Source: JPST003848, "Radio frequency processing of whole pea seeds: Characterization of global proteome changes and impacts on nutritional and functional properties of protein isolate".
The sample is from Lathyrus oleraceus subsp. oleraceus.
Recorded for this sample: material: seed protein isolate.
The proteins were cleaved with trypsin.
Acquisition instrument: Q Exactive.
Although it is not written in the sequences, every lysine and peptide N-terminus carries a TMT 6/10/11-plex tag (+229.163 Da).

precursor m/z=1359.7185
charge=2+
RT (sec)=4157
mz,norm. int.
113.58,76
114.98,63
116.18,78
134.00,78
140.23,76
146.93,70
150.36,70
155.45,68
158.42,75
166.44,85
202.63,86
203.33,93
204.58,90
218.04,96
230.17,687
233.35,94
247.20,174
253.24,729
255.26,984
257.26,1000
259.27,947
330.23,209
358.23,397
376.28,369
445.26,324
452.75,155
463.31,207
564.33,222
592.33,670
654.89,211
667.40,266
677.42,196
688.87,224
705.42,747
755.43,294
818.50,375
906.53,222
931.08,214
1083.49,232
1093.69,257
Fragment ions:
230.17,tag ion
330.23,a1
358.23,b1
376.28,y1
445.26,b2
463.31,y2
564.33,a3
592.33,b3
667.40,y4
677.42,a4
705.42,b4
818.50,b5
Possible peptides:
  QSFLLSGNQNQQNYLSGFSK | 90%
Theoretical neutral mass: 2717.4179 Da
Intensity explained: 41%
Termini: one end was not made by the enzyme
Residues whose order the peaks leave open: S6-S16, G17-F18